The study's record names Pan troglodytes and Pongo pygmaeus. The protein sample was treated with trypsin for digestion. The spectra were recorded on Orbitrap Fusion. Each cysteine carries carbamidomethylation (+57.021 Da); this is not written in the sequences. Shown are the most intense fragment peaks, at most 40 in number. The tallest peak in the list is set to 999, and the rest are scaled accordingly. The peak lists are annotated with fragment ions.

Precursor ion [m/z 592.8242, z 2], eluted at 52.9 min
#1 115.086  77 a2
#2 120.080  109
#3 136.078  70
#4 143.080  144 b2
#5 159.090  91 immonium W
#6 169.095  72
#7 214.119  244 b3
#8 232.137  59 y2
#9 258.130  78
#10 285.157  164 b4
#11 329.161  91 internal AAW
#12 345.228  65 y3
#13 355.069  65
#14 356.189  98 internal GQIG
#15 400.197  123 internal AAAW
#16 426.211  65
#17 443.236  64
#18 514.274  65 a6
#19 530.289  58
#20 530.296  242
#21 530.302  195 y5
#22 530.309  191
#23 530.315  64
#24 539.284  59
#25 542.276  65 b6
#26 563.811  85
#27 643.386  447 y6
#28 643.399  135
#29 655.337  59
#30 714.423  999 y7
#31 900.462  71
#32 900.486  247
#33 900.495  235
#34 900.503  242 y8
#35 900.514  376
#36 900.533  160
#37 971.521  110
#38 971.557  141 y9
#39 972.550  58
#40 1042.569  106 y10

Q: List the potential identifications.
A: AAAAWALGQIGR
Confidence in the match: 99%
Could also be: none close

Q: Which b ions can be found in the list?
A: b2, b3, b4 and b6.

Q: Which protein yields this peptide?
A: Sperm-associated antigen 6 (CK820_G0018956, G2HJB0, Pan troglodytes), residues 354 to 365; number of other genes with the same peptide: 1.